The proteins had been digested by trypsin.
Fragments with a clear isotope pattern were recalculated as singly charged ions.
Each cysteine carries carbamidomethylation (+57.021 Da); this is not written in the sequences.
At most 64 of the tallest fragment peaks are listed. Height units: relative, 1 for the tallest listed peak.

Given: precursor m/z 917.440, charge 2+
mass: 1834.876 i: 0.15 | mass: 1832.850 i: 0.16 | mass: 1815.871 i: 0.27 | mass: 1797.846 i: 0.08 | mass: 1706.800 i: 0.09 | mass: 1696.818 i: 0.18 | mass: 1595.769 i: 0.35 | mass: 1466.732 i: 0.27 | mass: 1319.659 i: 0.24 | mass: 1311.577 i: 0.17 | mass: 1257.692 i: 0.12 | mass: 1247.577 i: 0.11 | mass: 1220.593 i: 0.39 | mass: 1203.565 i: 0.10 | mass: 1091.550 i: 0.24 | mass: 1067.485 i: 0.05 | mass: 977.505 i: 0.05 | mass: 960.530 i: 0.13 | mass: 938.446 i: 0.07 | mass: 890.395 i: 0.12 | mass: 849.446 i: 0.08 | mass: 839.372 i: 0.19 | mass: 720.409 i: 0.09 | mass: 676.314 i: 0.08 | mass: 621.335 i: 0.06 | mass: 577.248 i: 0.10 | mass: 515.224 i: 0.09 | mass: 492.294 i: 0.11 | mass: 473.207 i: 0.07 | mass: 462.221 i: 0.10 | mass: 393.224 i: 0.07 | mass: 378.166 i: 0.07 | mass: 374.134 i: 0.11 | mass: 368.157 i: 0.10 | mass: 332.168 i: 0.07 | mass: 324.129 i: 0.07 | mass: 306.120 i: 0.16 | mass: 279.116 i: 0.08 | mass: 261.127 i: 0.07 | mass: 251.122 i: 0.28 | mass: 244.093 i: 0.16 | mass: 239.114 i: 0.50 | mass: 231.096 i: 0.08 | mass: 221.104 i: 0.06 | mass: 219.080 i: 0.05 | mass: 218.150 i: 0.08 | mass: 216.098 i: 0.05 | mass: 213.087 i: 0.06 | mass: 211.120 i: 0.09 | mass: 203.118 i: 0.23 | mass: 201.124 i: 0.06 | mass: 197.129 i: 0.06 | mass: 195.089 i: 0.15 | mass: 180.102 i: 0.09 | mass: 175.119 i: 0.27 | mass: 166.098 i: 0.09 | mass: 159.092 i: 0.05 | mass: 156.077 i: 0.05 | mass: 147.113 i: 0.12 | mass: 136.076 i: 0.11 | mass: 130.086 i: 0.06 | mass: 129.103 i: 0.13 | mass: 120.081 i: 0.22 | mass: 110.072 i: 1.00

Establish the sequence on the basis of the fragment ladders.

The precursor at m/z 917.440 with charge 2+ has a neutral mass of 1832.865 Da.

y series | from C-terminus | start H2O + H+ (19.018):
y1 175.119: +156.101 = R
y3 393.224: +218.105 = a gap that could be A + F
y4 492.294: +99.070 = V
y5 621.335: +129.041 = E
y6 720.409: +99.074 = V
y7 849.446: +129.037 = E
y8 977.505: +128.059 = Q
y9 1091.550: +114.045 = N
y10 1220.593: +129.043 = E
y11 1319.659: +99.066 = V
y12 1466.732: +147.073 = F
y13 1595.769: +129.037 = E
y14 1696.818: +101.049 = T
MH+ minus the last y ion: 137.05 = H

We read the b series from the N-terminus, starting from a proton (1.007):
b2 239.114: +238.107 = a gap that could be H + T
b3 368.157: +129.043 = E
b4 515.224: +147.067 = F

These steps get as far as HTEFVENQEVEV[218.105 Da]R, leaving the gaps open.

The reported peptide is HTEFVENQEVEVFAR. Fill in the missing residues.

FA weighs 218.106, for the gap of 218.105.
The whole peptide comes to 1832.869 Da, against 1832.865 measured.

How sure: 99%
Annotation: imm. H (110.072), b2 (239.114), y10 (1220.593), y13 (1595.769), y1 (175.119), y12 (1466.732), y9 (1091.550), y11 (1319.659), imm. F (120.081), b7-H2O (839.372), y14 (1696.818), internal EN (244.093), y4 (492.294), y10-NH3 (1203.565), b3 (368.157), b4 (515.224), y6 (720.409), a2 (211.120), internal TE (231.096), y7 (849.446), y3 (393.224), internal TEF (378.166), b2-H2O (221.104), internal TE-H2O (213.087), y5 (621.335), y8 (977.505), internal EN-CO (216.098)